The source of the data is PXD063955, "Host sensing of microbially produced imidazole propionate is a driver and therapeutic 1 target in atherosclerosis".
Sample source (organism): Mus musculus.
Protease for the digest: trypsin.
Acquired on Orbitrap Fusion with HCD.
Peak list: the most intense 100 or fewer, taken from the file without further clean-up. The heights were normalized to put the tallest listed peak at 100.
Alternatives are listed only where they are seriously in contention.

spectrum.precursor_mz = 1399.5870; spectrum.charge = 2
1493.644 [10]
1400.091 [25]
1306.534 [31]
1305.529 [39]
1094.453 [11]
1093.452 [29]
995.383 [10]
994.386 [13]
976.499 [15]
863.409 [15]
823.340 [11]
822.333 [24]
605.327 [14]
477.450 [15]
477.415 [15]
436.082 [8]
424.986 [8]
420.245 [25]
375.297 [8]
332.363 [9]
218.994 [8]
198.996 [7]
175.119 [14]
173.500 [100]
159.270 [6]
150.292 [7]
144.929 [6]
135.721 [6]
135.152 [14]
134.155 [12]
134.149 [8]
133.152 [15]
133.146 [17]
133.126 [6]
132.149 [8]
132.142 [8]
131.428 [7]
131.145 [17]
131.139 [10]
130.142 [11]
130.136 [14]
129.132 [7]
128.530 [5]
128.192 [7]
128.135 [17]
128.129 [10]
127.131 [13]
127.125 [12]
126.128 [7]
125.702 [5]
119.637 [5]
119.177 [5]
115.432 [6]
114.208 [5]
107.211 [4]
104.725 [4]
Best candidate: [+304.2071]-DANEELNC[+57.0215]QDPDVGDMEEEER
Match confidence: 90%
Molecular formula: C104[13C]7H173N29[15N]2O49S2
Mass error: -0.7 ppm
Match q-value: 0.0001
Protein match: Leucine-rich repeat flightless-interacting protein 1 (Lrrfip1, Q3UZ39)
Taxon: Mus musculus
Observed mass: 2797.159 Da
Residues the ladder does not order: A2-N3, N7-D10, P11-D12, G14-D15, M16-E20
Peak identities: 175.12 -> y1, 822.33 -> y6, 994.39 -> y8, 1093.45 -> y9, 1305.53 -> y11, 420.25 -> b1, 605.33 -> b3, 863.41 -> b5, 976.50 -> b6, 1493.64 -> b10, 126.13 -> reporter ion, 127.13 -> reporter ion, 127.13 -> reporter ion, 128.13 -> reporter ion, 128.14 -> reporter ion, 129.13 -> reporter ion, 130.14 -> reporter ion, 130.14 -> reporter ion, 131.14 -> reporter ion, 131.15 -> reporter ion, 132.14 -> reporter ion, 132.15 -> reporter ion, 133.15 -> reporter ion, 133.15 -> reporter ion, 134.15 -> reporter ion, 134.16 -> reporter ion, 135.15 -> reporter ion, 823.34 -> y6 M+1, 995.38 -> y8 M+1, 1094.45 -> y9 M+1, 1306.53 -> y11 M+1